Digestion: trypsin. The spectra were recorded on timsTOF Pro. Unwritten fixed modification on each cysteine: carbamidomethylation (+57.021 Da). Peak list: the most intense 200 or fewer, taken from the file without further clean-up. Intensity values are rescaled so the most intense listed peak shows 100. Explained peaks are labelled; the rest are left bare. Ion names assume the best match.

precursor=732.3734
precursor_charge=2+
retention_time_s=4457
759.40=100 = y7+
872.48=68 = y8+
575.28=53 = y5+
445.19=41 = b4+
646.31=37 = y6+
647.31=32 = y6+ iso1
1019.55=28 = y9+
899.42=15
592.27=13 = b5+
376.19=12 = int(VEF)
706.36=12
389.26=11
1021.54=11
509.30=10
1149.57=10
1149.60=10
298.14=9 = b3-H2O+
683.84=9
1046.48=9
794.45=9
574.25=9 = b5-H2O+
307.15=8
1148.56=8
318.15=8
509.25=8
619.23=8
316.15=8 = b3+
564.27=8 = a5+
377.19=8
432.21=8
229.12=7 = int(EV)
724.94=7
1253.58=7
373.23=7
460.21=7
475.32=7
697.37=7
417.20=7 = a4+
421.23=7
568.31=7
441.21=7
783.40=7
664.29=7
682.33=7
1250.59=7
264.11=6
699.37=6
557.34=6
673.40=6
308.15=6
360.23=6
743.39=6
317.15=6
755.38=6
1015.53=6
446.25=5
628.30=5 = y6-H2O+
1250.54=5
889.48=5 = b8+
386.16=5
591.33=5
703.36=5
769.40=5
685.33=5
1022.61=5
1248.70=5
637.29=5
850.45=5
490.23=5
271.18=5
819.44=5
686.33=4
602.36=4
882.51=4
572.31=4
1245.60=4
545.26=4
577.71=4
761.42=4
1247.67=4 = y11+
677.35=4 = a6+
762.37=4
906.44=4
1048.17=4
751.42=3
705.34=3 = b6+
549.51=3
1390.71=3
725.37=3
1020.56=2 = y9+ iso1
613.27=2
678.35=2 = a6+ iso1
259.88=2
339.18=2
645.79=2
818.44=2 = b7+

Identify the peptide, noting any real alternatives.
  SEVEFLLAEAAER	very strong, 99%